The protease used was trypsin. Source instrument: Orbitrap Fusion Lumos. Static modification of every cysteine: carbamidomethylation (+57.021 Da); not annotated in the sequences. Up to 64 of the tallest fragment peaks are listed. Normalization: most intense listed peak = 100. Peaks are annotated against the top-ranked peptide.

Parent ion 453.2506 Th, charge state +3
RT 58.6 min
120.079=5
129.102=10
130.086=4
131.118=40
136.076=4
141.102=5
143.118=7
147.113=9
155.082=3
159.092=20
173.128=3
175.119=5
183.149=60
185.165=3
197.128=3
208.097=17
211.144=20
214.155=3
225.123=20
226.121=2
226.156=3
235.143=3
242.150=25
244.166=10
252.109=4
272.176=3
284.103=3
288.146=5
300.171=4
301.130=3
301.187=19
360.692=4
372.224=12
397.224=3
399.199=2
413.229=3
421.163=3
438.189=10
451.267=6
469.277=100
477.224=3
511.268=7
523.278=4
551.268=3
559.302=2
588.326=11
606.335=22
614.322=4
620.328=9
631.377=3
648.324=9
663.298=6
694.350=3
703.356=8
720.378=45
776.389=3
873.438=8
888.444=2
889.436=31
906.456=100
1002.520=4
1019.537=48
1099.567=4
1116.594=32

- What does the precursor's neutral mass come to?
  Neutral mass: 1356.730 Da; formula: (m/z − 1.00728) × 3.

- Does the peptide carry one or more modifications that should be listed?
  None to report.

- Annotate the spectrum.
  147.11	y1
244.17	y2
301.19	y3
372.22	y4
469.28	y5
235.14	y5++
606.34	y6
720.38	y7
360.69	y7++
906.46	y8
1019.54	y9
1116.59	y10
242.15	b2
129.10	y1-H2O
130.09	y1-NH3
226.16	y2-H2O
703.36	y7-NH3
889.44	y8-NH3
1002.52	y9-NH3
1099.57	y10-NH3
614.32	y11-NH3++
225.12	b2-NH3
214.16	a2
155.08	int(GP)
183.15	int(PL-CO)
211.14	int(PL)
226.12	int(QP)
252.11	int(NH)
272.18	int(LW-CO)
300.17	int(LW)
301.13	int(WN)
397.22	int(PLW)
438.19	int(WNH)
511.27	int(PLWN)
551.27	int(LWNH)
648.32	int(PLWNH)
159.09	imm. W

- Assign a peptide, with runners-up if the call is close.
  1. LQPLWNHPAGPK [almost certain, 99%]

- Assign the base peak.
  m/z 469.277, ion y5, the last 5 residues (PAGPK), charge 1+.

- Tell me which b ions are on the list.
  b2.